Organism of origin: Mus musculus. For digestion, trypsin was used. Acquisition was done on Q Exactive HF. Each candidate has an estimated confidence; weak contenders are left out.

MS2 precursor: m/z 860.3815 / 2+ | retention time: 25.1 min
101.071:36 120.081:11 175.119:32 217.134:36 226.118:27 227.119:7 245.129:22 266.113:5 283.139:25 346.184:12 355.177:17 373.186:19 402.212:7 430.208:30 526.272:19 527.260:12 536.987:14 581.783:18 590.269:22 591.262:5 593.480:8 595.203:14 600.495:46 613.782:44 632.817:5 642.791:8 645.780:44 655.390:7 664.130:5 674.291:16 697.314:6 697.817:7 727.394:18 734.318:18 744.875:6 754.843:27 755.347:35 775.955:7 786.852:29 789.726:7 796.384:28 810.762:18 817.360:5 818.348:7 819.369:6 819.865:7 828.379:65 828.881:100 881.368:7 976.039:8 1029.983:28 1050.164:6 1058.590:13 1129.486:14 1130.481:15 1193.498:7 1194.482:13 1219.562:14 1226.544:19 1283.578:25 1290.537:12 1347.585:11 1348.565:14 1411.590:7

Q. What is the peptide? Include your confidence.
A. FPQGPPSQM[Oxidation]GSPM[Oxidation]GNR
Est. probability: 99%

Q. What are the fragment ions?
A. y1 175.119; y3 346.184; y5 590.269; y7 734.318; y8 881.368; y11 1193.498; y12 1290.537; y12^2+ 645.780; y13 1347.585; y13^2+ 674.291; y15^2+ 786.852; b2 245.129; b3 373.186; b4 430.208; b5 527.260; b11 1130.481; y5-CH4SO 526.272; y8-CH4SO 817.360; y12-CH4SO^2+ 613.782; y13-CH4SO 1283.578; y15-CH4SO^2+ 754.843; b2-H2O 227.119; b3-H2O 355.177; a2 217.134; a4 402.212; precursor-CH4SO^2+ 828.379; internal PQG 283.139; Imm-Q 101.071; Imm-F 120.081; y15-CH4SO^2+ isotope 755.347; precursor-CH4SO^2+ isotope 828.881

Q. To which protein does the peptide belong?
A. Paraspeckle component 1 (Pspc1, Q8R326), residues 467 to 482.

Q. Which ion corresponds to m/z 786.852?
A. Peak m/z 786.852 -> y15^2+: the last 15 residues (PQGPPSQMGSPMGNR), charge 2+.

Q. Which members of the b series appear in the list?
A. b2, b3, b4, b5 and b11.